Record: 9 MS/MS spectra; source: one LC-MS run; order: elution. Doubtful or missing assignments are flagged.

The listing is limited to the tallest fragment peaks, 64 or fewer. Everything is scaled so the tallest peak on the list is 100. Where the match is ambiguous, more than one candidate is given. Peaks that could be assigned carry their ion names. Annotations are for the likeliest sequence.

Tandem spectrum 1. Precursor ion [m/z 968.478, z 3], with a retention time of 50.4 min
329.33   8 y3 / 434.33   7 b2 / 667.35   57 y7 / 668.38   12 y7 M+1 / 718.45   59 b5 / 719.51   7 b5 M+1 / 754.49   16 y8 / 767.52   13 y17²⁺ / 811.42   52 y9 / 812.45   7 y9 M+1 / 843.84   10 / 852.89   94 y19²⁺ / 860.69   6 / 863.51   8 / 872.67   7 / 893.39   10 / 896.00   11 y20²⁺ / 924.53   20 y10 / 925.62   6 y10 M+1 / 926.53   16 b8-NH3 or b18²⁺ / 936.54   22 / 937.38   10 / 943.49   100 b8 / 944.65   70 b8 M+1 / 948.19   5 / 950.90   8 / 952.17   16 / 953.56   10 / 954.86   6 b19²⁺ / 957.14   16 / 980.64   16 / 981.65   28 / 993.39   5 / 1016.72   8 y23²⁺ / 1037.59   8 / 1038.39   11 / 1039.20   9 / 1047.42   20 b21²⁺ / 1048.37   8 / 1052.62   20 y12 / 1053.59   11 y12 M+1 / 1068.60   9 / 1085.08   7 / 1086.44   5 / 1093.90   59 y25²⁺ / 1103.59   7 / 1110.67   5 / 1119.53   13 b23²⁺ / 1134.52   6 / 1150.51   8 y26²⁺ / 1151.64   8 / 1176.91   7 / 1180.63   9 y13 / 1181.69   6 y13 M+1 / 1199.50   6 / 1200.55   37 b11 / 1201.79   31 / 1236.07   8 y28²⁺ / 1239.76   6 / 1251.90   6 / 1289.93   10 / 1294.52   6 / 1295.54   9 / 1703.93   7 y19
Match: [TMT6plex]-GFP[Oxidation]GNPGAP[Oxidation]GSP[Oxidation]GPAGQQGAIGSP[Oxidation]GPAGPR (65%)

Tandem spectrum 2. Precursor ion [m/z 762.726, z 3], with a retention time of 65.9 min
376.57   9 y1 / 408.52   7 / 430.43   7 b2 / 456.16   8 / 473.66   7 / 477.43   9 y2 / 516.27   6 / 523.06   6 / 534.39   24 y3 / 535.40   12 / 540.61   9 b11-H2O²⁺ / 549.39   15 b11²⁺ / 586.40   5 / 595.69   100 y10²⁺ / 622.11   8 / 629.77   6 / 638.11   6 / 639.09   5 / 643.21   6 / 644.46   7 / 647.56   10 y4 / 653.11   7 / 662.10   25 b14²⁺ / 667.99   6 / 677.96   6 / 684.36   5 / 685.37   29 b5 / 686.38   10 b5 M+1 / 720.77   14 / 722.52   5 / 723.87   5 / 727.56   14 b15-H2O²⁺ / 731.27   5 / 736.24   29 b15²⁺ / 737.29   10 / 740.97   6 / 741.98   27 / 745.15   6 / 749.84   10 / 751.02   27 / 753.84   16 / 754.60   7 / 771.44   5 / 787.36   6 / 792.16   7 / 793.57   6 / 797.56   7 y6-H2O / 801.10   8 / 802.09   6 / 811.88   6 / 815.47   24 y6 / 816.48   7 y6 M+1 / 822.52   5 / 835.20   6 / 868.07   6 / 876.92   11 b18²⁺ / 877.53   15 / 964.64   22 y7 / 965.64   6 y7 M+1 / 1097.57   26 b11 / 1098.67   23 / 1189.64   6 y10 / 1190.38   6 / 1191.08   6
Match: [TMT6plex]-AEPSAPGGGGSPGAC[Methylthio]PALGTK[TMT6plex] (99%)
Molecular formula: C91[13C]8H162N24[15N]2O31S2; From protein: Reticulon-3 (RTN3, O95197); Position in protein: 20-40; Order not fixed by the main ion series: A1-E2, P3-A5, P6-S11, P12-A14, P16-A17

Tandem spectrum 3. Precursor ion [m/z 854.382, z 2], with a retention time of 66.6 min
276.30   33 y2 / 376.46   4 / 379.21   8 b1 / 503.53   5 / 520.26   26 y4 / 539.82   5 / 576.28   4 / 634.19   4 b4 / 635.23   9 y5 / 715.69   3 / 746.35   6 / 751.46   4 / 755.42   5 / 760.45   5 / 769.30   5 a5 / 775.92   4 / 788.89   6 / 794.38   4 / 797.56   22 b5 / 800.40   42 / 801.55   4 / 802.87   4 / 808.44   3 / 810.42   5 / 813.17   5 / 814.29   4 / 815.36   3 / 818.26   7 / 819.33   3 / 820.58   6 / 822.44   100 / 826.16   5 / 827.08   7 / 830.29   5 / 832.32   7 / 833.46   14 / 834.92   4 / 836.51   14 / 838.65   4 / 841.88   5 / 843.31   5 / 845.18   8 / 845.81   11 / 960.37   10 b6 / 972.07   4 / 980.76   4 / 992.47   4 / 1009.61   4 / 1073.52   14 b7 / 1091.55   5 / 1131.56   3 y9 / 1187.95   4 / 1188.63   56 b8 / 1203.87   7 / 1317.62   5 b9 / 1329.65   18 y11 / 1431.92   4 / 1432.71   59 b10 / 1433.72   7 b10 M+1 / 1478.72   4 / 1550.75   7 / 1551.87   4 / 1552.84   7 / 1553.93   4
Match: [TMT6plex]-C[Methylthio]PTGYYLN[Deamidated]EDTR (99%)
Molecular formula: C70[13C]4H111N16[15N]O25S2; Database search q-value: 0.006; From protein: Fibrillin-1 (FBN1, P35555); Position in protein: 1633-1644; Order not fixed by the main ion series: P2-T3, T11-R12

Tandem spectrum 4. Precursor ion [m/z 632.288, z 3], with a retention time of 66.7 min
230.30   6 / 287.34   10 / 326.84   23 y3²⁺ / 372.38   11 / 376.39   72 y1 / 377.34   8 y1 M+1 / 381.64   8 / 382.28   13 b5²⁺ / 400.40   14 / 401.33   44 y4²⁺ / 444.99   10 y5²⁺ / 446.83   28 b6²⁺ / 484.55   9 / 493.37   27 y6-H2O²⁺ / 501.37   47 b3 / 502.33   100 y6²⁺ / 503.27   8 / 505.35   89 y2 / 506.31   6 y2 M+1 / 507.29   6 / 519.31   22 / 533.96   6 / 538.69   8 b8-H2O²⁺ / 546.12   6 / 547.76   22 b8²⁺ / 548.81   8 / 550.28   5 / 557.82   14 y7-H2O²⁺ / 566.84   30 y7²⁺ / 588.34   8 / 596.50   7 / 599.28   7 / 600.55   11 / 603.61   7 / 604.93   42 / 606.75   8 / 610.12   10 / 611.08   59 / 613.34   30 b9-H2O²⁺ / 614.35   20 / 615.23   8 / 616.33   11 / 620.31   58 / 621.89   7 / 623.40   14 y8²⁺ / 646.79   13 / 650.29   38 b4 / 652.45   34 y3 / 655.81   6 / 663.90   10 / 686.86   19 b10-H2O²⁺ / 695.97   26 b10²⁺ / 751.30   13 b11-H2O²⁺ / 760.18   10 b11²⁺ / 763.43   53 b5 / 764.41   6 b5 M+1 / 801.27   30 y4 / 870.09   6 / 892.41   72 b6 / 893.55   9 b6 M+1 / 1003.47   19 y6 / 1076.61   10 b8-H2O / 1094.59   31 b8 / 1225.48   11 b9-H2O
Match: [TMT6plex]-TAVC[Methylthio]IEN[Deamidated]SC[Methylthio]M[Oxidation]EK[TMT6plex] (95%)
Molecular formula: C70[13C]8H133N15[15N]2O26S5; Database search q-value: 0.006; From protein: Periostin (POSTN, Q15063); Position in protein: 464-475; Order not fixed by the main ion series: T1-V3

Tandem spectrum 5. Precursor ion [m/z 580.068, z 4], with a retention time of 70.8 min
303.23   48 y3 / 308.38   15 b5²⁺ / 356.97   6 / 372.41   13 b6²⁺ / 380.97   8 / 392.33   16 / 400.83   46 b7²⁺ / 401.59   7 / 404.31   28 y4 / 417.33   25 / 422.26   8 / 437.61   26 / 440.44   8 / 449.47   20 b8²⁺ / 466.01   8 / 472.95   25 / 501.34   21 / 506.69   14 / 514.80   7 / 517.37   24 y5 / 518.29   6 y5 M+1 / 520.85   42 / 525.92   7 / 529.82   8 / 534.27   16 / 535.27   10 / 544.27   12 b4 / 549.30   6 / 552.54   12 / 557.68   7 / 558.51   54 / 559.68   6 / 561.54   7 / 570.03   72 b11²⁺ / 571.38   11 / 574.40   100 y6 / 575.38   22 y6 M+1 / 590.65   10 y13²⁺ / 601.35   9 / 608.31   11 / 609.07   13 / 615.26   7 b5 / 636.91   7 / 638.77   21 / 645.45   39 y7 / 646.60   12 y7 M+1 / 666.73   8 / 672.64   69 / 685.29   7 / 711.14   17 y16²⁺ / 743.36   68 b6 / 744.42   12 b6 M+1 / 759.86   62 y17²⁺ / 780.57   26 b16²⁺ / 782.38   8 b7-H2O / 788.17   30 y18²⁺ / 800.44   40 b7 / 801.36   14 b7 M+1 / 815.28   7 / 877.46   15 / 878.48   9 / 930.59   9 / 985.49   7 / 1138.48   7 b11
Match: [TMT6plex]-GSP[Oxidation]GAQGPP[Oxidation]GAPGPLGIAGITGAR (65%)

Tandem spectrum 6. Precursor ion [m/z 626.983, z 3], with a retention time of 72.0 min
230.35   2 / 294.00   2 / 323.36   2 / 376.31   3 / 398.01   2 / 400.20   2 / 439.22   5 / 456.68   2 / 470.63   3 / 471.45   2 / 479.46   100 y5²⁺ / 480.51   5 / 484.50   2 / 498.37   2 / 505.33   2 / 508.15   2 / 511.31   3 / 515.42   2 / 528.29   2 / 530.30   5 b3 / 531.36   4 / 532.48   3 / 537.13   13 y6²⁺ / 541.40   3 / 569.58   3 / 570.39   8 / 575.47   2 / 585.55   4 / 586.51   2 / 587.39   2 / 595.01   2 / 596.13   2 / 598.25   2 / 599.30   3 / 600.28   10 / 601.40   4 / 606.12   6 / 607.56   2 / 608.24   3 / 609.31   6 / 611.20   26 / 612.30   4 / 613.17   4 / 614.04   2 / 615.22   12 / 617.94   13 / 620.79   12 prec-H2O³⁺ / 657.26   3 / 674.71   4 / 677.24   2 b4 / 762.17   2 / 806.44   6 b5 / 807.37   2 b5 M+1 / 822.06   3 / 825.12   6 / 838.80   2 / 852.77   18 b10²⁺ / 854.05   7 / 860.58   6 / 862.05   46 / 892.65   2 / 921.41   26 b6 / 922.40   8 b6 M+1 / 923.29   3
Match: [TMT6plex]-GNEFEDYC[Methylthio]LK[TMT6plex]R picked at isotope +1 (99%)
Molecular formula: C76[13C]8H130N18[15N]2O24S2; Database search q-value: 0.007; From protein: Probable ATP-dependent RNA helicase DDX6 (DDX6, P26196); Position in protein: 95-105; Order not fixed by the main ion series: G1-E3, Y7-K10

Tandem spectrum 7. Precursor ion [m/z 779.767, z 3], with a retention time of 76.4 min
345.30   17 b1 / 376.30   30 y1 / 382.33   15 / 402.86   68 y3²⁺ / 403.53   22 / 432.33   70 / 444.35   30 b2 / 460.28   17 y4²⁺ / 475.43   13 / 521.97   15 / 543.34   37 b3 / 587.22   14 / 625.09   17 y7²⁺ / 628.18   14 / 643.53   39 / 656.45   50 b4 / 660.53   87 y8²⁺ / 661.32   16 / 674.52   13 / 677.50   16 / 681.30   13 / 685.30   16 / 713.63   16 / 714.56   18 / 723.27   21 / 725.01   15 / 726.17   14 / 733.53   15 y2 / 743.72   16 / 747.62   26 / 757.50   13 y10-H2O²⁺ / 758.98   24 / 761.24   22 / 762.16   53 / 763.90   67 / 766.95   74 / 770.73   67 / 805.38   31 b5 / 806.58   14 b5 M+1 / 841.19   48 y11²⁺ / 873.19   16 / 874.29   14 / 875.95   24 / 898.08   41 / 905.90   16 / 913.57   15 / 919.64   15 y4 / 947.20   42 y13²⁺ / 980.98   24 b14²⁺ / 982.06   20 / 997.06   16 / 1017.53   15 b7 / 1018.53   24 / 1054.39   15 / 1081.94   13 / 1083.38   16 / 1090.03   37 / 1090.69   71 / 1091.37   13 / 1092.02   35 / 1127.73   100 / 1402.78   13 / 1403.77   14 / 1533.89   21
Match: [TMT6plex]-DVVIC[Methylthio]PDASLEDAK[TMT6plex]K[TMT6plex] picked at isotope +1 (99%)
Molecular formula: C93[13C]12H177N20[15N]3O31S2; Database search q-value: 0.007; From protein: Parkinson disease protein 7 (PARK7, Q99497); Position in protein: 49-63; Order not fixed by the main ion series: P6-D7, S9-E11

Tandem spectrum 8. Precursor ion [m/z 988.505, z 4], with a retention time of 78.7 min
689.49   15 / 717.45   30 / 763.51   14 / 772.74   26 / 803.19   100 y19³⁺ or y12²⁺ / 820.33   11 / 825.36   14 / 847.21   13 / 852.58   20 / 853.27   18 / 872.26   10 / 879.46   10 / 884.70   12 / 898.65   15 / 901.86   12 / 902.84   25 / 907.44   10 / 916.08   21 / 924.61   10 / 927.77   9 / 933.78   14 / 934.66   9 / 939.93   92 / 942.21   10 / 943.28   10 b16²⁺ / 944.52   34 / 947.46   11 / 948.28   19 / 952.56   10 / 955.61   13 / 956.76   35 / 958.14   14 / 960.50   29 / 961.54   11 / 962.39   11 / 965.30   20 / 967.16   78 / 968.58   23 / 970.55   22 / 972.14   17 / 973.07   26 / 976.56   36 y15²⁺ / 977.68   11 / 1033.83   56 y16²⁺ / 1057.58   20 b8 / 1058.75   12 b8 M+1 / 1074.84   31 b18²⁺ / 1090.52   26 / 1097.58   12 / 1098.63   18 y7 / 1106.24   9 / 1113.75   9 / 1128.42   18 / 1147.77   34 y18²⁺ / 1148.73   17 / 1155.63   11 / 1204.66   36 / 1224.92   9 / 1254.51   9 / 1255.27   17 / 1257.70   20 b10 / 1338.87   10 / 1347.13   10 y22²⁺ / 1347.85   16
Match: [TMT6plex]-IEPSSSQVAEGQTLDLNC[Methylthio]VVPGQSHAQVTWHK[TMT6plex] picked at isotope +1 (85%)
Molecular formula: C165[13C]8H275N45[15N]2O54S2; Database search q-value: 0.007; From protein: Basement membrane-specific heparan sulfate proteoglycan core protein (HSPG2, P98160); Position in protein: 2345-2376; Order not fixed by the main ion series: I1-V8, A9-E10, G11-L14, D15-L16, V19-H25, A26-K32

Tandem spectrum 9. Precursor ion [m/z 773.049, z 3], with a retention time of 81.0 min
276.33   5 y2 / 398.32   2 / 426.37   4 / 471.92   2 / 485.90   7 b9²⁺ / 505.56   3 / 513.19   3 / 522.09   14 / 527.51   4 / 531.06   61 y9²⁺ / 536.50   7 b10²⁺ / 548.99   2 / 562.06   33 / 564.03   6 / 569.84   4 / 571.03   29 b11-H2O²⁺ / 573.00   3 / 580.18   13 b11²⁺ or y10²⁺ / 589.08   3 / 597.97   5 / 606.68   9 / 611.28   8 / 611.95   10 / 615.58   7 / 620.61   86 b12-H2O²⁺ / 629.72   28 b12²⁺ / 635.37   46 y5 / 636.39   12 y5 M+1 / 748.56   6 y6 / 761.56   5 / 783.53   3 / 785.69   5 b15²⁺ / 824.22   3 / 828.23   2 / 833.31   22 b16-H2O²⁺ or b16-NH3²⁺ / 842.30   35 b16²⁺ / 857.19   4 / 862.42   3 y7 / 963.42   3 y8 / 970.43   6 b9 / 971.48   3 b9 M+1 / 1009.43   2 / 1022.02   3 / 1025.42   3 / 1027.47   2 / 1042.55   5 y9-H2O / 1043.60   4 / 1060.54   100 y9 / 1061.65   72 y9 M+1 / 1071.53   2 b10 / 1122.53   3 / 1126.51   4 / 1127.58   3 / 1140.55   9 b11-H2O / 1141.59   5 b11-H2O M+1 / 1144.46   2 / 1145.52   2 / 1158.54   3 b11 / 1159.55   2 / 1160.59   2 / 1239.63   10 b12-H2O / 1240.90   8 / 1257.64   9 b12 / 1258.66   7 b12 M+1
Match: VVHC[Methylthio]SDLGLTSVPTNIPFDTR (99%)
Molecular formula: C100H161N27O32S2; From protein: Asporin (ASPN, Q9BXN1); Position in protein: 85-105; Order not fixed by the main ion series: V1-L9, P17-D19, T20-R21

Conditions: The sample was sourced from Homo sapiens. Proteolysis: trypsin. Instrument used: Orbitrap Fusion Lumos. Fragmentation used: CID. Fragment m/z values are accurate only to about 0.5.